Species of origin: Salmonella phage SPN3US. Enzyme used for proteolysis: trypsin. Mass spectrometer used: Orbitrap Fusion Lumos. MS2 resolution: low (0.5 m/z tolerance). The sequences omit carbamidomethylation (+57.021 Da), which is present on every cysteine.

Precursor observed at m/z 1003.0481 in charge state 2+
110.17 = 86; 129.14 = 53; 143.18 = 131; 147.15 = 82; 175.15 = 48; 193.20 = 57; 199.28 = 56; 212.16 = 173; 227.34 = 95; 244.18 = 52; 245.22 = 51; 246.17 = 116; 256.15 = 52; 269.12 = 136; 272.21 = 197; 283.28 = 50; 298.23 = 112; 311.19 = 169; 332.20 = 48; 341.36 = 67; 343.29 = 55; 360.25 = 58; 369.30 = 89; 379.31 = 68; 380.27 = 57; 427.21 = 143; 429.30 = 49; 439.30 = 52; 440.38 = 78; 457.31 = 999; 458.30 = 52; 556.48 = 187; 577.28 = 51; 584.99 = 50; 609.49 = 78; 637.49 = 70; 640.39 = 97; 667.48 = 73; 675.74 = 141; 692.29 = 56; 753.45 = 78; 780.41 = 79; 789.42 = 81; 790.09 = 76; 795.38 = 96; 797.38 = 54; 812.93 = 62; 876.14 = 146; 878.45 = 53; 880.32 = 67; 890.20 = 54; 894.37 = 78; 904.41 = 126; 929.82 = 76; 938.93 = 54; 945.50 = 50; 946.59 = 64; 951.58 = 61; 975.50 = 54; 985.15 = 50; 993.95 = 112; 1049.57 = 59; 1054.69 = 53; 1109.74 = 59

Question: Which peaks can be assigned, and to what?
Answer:
ion	m/z
y4	457.31
y5	556.48
y2	246.17
b3	298.23
prec-H2O++	993.95
b13++	640.39
b8	795.38
b2	227.34
b4	369.30
imm H	110.17
y1	147.15
y15++	753.45
y4-NH3	440.38
a4	341.36
y19++	946.59
y9	951.58
y11	1109.74
y3	360.25
a2	199.28
y3-NH3	343.29
b11	1054.69
y1-H2O	129.14
b9-H2O	878.45
y4 M+1	458.30
y4-H2O	439.30

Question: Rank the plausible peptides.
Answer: LLAAMHGTTTGPQAVVPNVK
Confidence: 0.99

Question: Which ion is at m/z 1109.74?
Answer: It is y11 at m/z 1109.74: the last 11 residues (TGPQAVVPNVK), charge 1+.